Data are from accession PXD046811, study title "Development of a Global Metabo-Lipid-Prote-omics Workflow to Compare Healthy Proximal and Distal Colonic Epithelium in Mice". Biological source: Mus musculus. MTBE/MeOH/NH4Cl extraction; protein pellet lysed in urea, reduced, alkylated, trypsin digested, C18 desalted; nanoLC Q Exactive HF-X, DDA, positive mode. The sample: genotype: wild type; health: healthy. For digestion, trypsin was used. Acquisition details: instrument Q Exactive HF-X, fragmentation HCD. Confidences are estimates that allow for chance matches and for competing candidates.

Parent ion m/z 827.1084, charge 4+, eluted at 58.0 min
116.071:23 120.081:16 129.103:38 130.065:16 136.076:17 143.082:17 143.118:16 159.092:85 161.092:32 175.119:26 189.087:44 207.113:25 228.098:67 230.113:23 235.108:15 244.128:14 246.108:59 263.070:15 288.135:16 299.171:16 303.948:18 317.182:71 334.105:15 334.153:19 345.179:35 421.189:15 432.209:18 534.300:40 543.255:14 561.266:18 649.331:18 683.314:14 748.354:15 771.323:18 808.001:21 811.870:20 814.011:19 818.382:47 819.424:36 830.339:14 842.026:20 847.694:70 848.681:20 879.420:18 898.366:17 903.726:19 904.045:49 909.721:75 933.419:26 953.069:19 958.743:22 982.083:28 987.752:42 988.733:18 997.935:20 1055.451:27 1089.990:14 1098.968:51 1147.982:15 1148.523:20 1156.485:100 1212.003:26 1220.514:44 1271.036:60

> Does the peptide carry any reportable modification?
None.

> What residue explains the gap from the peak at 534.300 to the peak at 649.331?
The interval measures 115.031 and matches aspartate (D), residue mass 115.027.

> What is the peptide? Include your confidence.
- STGVSFWTQDSDENEQERQSDTEDGSSKR: 99%

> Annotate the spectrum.
175.119 -> y1 +R; 534.300 -> y5; 649.331 -> y6 +D; 879.420 -> y8 +TE; 683.314 -> y12 2+; 811.870 -> y14 2+ +QE; 933.419 -> y16 2+ +NE; 997.935 -> y17 2+ +E; 1055.451 -> y18 2+ +D; 1098.968 -> y19 2+ +S; 771.323 -> y20 3+ +D; 1220.514 -> y21 2+ +Q; 814.011 -> y21 3+; 1271.036 -> y22 2+ +T; 847.694 -> y22 3+; 909.721 -> y23 3+ +W; 958.743 -> y24 3+ +F; 987.752 -> y25 3+ +S; 189.087 -> b2 +ST; 246.108 -> b3 +G; 345.179 -> b4 +V; 432.209 -> b5 +S; 1156.485 -> b20 2+; 1212.003 -> y21-NH3 2+; 228.098 -> b3-H2O; 561.266 -> b6-H2O; 1147.982 -> b20-NH3 2+; 161.092 -> a2; 317.182 -> a4; 207.113 -> SF-CO internal; 230.113 -> TQ internal; 235.108 -> SF internal; 244.128 -> GVS internal; 288.135 -> WT internal; 334.153 -> FW internal; 421.189 -> SFW internal; 543.255 -> EQER internal; 120.081 -> immonium F; 159.092 -> immonium W

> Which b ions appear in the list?
b2, b3, b4, b5 and b20.

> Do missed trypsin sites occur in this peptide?
2, C-terminal to R18 and K28.